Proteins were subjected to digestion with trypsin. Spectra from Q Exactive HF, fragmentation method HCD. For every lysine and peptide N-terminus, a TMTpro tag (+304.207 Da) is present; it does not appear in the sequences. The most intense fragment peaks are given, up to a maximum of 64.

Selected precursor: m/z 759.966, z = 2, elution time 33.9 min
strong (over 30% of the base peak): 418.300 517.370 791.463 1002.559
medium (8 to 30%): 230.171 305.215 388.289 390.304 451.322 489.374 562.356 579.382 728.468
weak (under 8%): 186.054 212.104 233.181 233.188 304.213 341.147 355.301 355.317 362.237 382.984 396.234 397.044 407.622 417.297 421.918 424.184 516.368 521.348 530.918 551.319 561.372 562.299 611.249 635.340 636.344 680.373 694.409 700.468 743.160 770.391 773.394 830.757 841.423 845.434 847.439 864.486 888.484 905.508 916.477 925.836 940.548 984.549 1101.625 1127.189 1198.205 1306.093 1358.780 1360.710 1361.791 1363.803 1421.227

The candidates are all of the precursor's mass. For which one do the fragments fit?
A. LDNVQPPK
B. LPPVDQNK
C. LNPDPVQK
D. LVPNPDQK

D = LVPNPDQK. Matched b and y ions stand at 4 for A, 4 for B, 6 for C and 13 for D.

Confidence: 0.99
Peak annotations: 451.322: y1 +K, 579.382: y2 +Q, 694.409: y3 +D, 791.463: y4 +P, 396.234: y4++, 905.508: y5 +N, 1002.559: y6 +P, 1101.625: y7 +V, 551.319: y7++, 418.300: b1 +L, 517.370: b2 +V, 728.468: b4 +PN, 940.548: b6 +PD, 561.372: y2-H2O, 562.356: y2-NH3, 888.484: y5-NH3, 984.549: y6-H2O, 390.304: a1, 489.374: a2, 700.468: a4, 212.104: PN internal, 341.147: PDQ internal, 424.184: PNPD internal, 305.215: whole tag